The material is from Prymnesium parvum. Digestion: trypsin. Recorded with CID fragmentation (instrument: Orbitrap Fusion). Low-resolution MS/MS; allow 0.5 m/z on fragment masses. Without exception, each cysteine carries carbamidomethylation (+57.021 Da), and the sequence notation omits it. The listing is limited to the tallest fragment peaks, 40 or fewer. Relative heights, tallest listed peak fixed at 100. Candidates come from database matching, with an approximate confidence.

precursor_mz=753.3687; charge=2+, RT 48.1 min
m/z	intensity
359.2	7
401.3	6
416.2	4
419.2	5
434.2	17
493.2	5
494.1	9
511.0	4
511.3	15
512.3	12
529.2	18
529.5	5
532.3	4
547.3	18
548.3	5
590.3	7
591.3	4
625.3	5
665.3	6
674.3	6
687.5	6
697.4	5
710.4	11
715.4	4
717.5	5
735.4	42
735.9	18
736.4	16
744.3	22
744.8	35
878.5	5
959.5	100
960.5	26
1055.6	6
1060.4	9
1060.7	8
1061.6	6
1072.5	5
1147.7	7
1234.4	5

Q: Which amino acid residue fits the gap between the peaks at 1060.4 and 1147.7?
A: The separation is 87.3, consistent with serine (S) at residue mass 87.0.

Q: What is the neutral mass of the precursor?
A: Using (m/z − 1.00728) × 2, the mass is 1504.723 Da.

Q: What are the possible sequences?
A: {"SALSSTPANSGVCVR": "secure, 99%"}

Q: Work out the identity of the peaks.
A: y3 (434.2) | y5 (590.3) | y9 (959.5) | y10 (1060.4) | y11 (1147.7) | y13^2+ (674.3) | b4 (359.2) | b6 (547.3) | b8 (715.4) | b12 (1072.5) | y3-18 (416.2) | b6-18 (529.2) | b8-18 (697.4) | b12-17 (1055.6) | a8 (687.5) | parent-18^2+ (744.8) | b6 13C (548.3) | y9 13C (960.5)